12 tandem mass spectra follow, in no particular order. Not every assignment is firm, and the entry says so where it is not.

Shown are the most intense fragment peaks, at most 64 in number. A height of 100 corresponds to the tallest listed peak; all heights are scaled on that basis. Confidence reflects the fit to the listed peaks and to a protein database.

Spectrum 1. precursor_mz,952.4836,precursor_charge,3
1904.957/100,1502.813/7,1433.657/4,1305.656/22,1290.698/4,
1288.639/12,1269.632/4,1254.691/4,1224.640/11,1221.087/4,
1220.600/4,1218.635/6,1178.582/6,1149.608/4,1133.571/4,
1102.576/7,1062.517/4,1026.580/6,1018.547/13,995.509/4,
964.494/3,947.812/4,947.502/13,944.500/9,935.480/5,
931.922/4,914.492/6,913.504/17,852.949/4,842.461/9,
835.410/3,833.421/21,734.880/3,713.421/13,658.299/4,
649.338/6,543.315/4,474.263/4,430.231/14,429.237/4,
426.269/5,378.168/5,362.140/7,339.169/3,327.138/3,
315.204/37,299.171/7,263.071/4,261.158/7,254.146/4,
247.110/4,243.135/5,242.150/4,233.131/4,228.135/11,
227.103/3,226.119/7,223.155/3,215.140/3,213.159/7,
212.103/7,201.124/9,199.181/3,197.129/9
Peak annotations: 315.204 (y3 +PAK); 430.231 (y4 +D); 543.315 (y5 +I); 713.421 (y7 +GI); 842.461 (y8 +E); 913.504 (y9 +A); 1026.580 (y10 +I); 1288.639 (y12 +DM[+15.9949]); 228.135 (b2 +NL); 299.171 (b3 +A); 649.338 (b7); 947.502 (b10 +LNA); 474.263 (b10++); 1018.547 (b11 +A); 1305.656 (b14 +TGE); 201.124 (y2-NH3); 1220.600 (y24-H2O++); 1221.087 (y24-NH3++); 1102.576 (b12-NH3); 362.140 (VDM[+15.9949] internal); 378.168 (YVD internal)
Peptide matches: {"NLAVGHGLNAATGEYVDM[+15.9949]IAEGIIDPAK": 0.99}

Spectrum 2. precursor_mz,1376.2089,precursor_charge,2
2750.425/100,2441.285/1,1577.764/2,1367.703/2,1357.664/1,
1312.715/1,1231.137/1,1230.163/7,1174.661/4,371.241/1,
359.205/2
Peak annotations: 371.241 (y3 +PVR); 1174.661 (y12); 1230.163 (y23++); 1577.764 (b13); 2441.285 (y23-H2O); 1367.703 (p-NH3++)
Peptide matches: {"YEPPITEEPVRHEPPVAAAPAEPVR": 0.60, "something unlisted": 0.40}

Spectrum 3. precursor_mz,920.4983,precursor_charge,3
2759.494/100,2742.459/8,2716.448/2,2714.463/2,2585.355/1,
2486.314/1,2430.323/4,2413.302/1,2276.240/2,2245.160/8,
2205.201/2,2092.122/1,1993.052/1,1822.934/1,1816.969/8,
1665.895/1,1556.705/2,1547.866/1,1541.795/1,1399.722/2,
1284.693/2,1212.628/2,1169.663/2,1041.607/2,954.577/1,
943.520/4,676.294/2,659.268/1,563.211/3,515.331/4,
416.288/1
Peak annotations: 515.331 (y4); 943.520 (y8); 1212.628 (y11 +PGD); 1665.895 (y15); 2430.323 (y22); 1547.866 (b14); 1816.969 (b17 +PGD); 2245.160 (b21); 2486.314 (b23 +QL); 2585.355 (b24 +V); 1993.052 (y18-NH3); 2092.122 (y19-NH3); 2205.201 (y20-NH3); 2276.240 (y21-NH3); 2413.302 (y22-NH3); 2759.494 (p)
Peptide matches: {"SIEHALVTSRPTVRPGDAEIDQLVR": 0.90}

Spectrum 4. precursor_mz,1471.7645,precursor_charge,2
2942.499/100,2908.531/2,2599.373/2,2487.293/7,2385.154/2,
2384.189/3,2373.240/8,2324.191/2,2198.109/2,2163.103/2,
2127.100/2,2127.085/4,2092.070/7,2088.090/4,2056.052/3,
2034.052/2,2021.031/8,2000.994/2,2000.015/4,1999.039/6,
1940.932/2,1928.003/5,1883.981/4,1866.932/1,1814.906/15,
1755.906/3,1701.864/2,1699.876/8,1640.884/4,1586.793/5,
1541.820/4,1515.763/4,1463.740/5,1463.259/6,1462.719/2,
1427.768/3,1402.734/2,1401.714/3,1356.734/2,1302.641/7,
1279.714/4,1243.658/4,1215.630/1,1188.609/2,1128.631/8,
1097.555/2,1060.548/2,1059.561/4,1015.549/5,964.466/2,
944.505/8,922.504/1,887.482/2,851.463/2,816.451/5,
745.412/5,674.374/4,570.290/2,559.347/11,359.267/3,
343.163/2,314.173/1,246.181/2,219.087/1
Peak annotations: 246.181 (y2 +VK); 359.267 (y3 +L); 559.347 (y5 +AE); 674.374 (y6 +D); 745.412 (y7 +A); 816.451 (y8 +A); 887.482 (y9 +A); 944.505 (y10 +G); 1015.549 (y11 +A); 1128.631 (y12 +L); 1243.658 (y13 +D); 1356.734 (y14 +I); 1427.768 (y15 +A); 1541.820 (y16 +N); 1640.884 (y17 +V); 1755.906 (y18 +D); 1883.981 (y19 +Q); 2021.031 (y20 +H); 2092.070 (y21 +A); 2163.103 (y22 +A); 2373.240 (y24 +PL); 1215.630 (y25++ +G); 2487.293 (y26 +G); 343.163 (b3 +VNE); 570.290 (b6 +LGG); 851.463 (b9 +PLA); 922.504 (b10 +A); 1059.561 (b11 +H); 1302.641 (b13 +QD); 1401.714 (b14 +V); 1515.763 (b15 +N); 1586.793 (b16 +A); 1699.876 (b17 +I); 1814.906 (b18 +D); 1928.003 (b19 +L); 1999.039 (b20 +A); 2056.052 (b21 +G); 2127.085 (b22 +A); 2198.109 (b23 +A); 2384.189 (b25 +AD); 1866.932 (y19-NH3); 1463.259 (p-NH3++); 314.173 (AEL internal)
Peptide matches: {"VNELGGPLAAHQDVNAIDLAGAAADAELVK": 0.99}

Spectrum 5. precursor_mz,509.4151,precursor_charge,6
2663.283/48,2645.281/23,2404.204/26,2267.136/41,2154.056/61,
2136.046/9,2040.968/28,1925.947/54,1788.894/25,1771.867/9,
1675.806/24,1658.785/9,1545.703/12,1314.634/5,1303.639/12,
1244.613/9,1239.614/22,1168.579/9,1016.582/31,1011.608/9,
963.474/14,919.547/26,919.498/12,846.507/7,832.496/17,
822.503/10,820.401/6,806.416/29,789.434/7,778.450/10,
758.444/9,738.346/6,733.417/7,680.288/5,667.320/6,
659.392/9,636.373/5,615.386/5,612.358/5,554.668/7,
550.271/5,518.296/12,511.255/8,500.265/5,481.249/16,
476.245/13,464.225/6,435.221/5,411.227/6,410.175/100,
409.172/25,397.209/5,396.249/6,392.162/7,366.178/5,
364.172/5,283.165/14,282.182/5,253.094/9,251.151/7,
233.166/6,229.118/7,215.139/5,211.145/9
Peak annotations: 518.296 (y4); 1303.639 (y10); 435.221 (y10+++); 738.346 (y12++ +GD); 1675.806 (y14 +LS); 1788.894 (y15 +L); 1925.947 (y16 +H); 963.474 (y16++); 2040.968 (y17 +D); 2154.056 (y18 +L); 2267.136 (y19 +L); 2404.204 (y20 +H); 2663.283 (y23 +GSD); 1545.703 (y13-NH3); 1658.785 (y14-NH3); 1771.867 (y15-NH3); 2136.046 (y18-H2O); 2645.281 (y23-H2O); 215.139 (TI internal); 229.118 (LD internal); 251.151 (HL internal); 253.094 (DH internal); 366.178 (DHL internal)
Peptide matches: {"AIGM[+15.9949]GSDHLLDHLLSGDRDRDQDETIR": 0.90}

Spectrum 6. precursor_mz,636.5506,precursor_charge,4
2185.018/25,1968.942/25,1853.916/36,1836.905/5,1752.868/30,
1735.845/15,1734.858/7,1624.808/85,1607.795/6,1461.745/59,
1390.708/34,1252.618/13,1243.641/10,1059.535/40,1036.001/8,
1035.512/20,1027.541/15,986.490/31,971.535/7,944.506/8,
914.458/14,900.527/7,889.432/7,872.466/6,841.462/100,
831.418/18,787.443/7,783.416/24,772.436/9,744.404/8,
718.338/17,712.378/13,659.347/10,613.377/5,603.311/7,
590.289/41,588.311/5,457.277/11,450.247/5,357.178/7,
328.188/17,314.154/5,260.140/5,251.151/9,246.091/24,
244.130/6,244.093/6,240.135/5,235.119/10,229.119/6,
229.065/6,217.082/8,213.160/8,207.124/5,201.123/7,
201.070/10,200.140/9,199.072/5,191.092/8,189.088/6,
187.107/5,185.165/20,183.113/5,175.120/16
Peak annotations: 175.120 (y1 +R); 590.289 (y4 +HMF); 889.432 (y7 +IAD); 986.490 (y8 +P); 1243.641 (y10 +TR); 1390.708 (y11 +F); 1461.745 (y12 +A); 1624.808 (y13 +Y); 1752.868 (y14 +Q); 1853.916 (y15 +T); 1968.942 (y16 +D); 2185.018 (y18 +DT); 246.091 (b2 +MN); 1607.795 (y13-NH3); 1734.858 (y14-H2O); 1735.845 (y14-NH3); 1836.905 (y15-NH3); 229.065 (b2-NH3); 189.088 (DT-CO internal); 199.072 (DT-H2O internal); 201.123 (LD-CO internal); 217.082 (DT internal); 229.119 (LD internal)
Peptide matches: {"MNLDTDTQYAFTRPIADHMFR": 0.99}

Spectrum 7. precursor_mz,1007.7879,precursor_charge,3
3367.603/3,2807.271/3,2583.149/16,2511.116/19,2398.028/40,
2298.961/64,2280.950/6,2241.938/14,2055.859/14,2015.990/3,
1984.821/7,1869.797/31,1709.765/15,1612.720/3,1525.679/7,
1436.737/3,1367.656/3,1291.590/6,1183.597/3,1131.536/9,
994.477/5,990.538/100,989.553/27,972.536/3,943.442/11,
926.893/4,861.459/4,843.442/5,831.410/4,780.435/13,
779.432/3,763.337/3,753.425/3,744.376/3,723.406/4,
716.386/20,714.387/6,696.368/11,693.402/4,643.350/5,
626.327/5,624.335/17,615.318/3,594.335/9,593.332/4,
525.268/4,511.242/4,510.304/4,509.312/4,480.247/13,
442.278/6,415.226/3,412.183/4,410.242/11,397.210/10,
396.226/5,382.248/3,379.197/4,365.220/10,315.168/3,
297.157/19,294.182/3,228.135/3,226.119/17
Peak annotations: 716.386 (y5); 831.410 (y6 +D); 994.477 (y7 +Y); 1131.536 (y8 +H); 1525.679 (y11 +PC[+57.0215]H); 763.337 (y11++); 1612.720 (y12 +S); 1709.765 (y13 +P); 1869.797 (y14 +C[+57.0215]); 1984.821 (y15 +D); 2055.859 (y16 +A); 2241.938 (y17 +W); 2298.961 (y18 +G); 2398.028 (y19 +V); 2511.116 (y20 +L); 1291.590 (y21++ +A); 2807.271 (y23 +PQ); 624.335 (b6); 723.406 (b7 +V); 926.893 (y14-NH3++); 2280.950 (y18-H2O); 226.119 (PQ internal); 297.157 (PQA internal); 410.242 (PQAL internal); 412.183 (DPQA internal); 509.312 (PQALV internal)
Peptide matches: {"VDPQALVGWADC[+57.0215]PSPC[+57.0215]HHYDHQYLR": 0.99}

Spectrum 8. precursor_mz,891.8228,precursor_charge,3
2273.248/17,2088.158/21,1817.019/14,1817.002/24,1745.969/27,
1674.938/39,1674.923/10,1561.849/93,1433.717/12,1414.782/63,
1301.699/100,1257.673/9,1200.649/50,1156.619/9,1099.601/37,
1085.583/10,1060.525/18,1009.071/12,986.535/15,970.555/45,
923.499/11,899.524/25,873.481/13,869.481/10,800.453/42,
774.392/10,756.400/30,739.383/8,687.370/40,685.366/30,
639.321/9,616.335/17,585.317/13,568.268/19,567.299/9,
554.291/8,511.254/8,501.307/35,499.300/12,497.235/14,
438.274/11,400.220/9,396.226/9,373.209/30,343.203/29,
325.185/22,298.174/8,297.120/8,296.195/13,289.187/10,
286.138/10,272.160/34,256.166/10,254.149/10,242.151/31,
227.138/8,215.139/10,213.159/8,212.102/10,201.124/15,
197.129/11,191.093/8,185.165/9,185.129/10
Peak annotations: 373.209 (y3 +PEK); 501.307 (y4 +K); 616.335 (y5 +D); 687.370 (y6 +A); 800.453 (y7 +I); 899.524 (y8 +V); 970.555 (y9 +A); 1099.601 (y10 +E); 1200.649 (y11 +T); 1301.699 (y12 +T); 1414.782 (y13 +L); 1561.849 (y14 +F); 1674.938 (y15 +L); 1745.969 (y16 +A); 873.481 (y16++); 1817.002 (y17 +A); 1009.071 (y19++ +SI); 2088.158 (y20 +A); 2273.248 (y22 +NA); 272.160 (b3 +SAL); 400.220 (b4 +Q); 242.151 (y4-H2O++); 254.149 (b3-H2O); 497.235 (b5-NH3); 568.268 (b6-NH3); 185.129 (AL internal); 185.165 (VI-CO internal); 197.129 (LT-H2O internal); 201.124 (SI internal); 213.159 (VI internal); 215.139 (LT internal); 256.166 (IAA internal)
Peptide matches: {"SALQNAASIAALFLTTEAVIADKPEK selected as M+1": 0.90}

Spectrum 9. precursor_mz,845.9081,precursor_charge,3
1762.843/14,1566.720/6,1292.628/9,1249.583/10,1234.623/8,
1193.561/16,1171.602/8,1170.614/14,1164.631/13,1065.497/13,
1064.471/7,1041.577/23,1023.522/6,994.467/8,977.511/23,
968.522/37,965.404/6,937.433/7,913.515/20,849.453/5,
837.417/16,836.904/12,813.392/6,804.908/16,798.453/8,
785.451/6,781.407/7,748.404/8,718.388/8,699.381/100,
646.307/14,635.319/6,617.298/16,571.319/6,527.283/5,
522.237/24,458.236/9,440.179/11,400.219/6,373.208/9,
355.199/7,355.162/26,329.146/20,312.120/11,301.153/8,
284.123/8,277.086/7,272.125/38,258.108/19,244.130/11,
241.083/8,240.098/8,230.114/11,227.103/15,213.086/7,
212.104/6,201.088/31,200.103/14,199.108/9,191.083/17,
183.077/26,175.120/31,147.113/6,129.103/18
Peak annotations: none made
Peptide matches: no confident match

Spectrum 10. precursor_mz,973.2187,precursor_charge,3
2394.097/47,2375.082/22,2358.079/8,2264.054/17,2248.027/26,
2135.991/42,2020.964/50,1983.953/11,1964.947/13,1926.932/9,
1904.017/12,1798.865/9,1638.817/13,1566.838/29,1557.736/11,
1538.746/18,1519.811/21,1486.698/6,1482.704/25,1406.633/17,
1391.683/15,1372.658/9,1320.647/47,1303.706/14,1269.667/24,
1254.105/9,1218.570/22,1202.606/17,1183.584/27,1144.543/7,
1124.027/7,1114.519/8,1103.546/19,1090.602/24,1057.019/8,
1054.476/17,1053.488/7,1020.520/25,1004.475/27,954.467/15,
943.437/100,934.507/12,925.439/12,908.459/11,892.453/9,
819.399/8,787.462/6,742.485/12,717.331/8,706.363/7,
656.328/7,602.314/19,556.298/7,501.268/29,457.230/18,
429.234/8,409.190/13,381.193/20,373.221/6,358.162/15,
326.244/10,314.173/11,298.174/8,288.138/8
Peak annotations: none made
Peptide matches: no reliable match

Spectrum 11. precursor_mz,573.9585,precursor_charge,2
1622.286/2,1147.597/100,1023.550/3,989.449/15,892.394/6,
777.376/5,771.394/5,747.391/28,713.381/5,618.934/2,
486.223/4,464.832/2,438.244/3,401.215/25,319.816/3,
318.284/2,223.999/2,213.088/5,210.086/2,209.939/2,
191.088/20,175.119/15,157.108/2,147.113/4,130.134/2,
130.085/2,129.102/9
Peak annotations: none made
Peptide matches: unidentified

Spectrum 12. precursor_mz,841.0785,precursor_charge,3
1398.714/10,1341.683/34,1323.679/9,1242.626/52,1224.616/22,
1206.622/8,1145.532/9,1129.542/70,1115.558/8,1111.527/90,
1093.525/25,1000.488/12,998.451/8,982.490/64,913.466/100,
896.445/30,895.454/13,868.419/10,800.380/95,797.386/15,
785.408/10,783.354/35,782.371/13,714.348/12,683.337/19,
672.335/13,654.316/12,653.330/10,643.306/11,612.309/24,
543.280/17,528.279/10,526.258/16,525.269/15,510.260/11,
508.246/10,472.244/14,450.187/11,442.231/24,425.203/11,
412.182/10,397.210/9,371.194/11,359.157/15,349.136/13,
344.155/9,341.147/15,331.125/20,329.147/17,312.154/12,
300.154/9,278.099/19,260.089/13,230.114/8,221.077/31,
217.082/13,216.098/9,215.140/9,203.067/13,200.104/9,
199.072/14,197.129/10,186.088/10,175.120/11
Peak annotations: none made
Peptide matches: no confident match

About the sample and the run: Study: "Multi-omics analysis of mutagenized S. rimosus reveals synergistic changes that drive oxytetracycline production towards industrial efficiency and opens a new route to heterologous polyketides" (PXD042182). The sample was sourced from Streptomyces rimosus subsp. rimosus. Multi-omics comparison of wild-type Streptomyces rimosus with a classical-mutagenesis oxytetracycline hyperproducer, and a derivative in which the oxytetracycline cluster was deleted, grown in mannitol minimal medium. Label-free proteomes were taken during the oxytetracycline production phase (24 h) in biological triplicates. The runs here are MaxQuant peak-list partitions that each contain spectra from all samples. The proteins had been digested by trypsin. Acquisition was done on Q Exactive HF. Peaks come from MaxQuant's processed lists, in which most multiply charged fragments are given as 1+.